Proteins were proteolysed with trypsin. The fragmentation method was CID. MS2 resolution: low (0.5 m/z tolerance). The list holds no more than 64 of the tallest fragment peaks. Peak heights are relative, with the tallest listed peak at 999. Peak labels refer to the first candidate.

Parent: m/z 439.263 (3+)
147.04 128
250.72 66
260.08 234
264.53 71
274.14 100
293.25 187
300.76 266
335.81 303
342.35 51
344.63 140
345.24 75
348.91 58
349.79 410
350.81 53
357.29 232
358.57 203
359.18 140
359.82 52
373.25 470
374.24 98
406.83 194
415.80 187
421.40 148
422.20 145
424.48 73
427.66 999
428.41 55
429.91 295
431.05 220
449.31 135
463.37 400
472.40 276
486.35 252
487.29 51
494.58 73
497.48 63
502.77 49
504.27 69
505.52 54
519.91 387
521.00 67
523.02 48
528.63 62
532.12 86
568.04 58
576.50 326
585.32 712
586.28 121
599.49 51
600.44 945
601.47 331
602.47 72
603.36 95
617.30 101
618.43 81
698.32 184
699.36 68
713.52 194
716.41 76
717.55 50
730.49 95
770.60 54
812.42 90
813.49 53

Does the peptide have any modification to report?
Negative.

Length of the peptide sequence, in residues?
11 amino acid residues.

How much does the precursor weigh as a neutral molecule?
It is 1314.767 Da, since (m/z − 1.00728) × 3 gives that value.

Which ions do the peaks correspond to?
147.04 -> y1, 260.08 -> y2, 293.25 -> b5-H2O^2, 300.76 -> y5^2, 349.79 -> b6-H2O^2, 357.29 -> y6^2, 358.57 -> b6^2, 373.25 -> y3, 374.24 -> y3+i, 406.83 -> b7-H2O^2, 415.80 -> b7^2, 449.31 -> b3, 463.37 -> b8-H2O^2, 472.40 -> b8^2, 486.35 -> y4, 487.29 -> y4+i, 519.91 -> b9-H2O^2, 576.50 -> b10-H2O^2, 585.32 -> b10^2, 600.44 -> y5, 601.47 -> y5+i, 603.36 -> b5, 698.32 -> b6-H2O, 713.52 -> y6, 716.41 -> b6, 770.60 -> y7, 812.42 -> b7-H2O, 813.49 -> b7-H2O+i

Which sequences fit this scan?
* ERYPGLNIILK: 0.99

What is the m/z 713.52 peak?
The peak at m/z 713.52 comes from y6, that is, the last 6 residues (LNIILK), charge 1+.

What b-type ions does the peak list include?
b3, b5, b6, b7, b8 and b10.